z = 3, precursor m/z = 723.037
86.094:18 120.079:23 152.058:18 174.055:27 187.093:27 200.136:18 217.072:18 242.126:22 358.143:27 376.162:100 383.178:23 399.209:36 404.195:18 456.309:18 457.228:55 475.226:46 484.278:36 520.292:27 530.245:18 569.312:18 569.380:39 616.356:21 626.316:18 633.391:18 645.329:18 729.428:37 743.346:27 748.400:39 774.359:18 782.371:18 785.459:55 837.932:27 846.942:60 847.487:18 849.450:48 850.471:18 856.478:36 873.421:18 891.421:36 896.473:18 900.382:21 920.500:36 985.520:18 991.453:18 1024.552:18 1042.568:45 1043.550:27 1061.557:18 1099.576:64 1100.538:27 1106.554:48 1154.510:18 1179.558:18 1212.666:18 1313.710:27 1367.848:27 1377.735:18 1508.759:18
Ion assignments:
y4 520.29
y6 +DI 748.40
y7 +T 849.45
y8 +A 920.50
y10 +GE 1106.55
y16++ 846.94
y17++ +V 896.47
b3 +GW[+3.9949]Q 376.16
b4 +V 475.23
b8 891.42
b10 +LG 1061.56
y3-NH3 404.20
y5-CH4SO 569.38
y5-NH3 616.36
y11-CH4SO 1099.58
y12-CH4SO 1212.67
y13-CH4SO 1313.71
y16-H2O++ 837.93
b4-H2O 457.23
b8-H2O 873.42
b10-H2O 1043.55
b11-H2O 1100.54
imm(L/I) 86.09
imm(F) 120.08
Putative peptide: GW[+3.9949]QVPAFTLGGEATDIVVM[+15.9949]R
Confidence in the match: about even
Observed mass: 2166.089 Da

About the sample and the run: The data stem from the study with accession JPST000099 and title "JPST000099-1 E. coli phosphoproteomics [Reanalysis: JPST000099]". The origin of the sample is Escherichia coli. Conditions of this sample: extract: phosphopeptide enrichment. Cleavage enzyme: trypsin. Mass spectrometer used: TripleTOF 5600.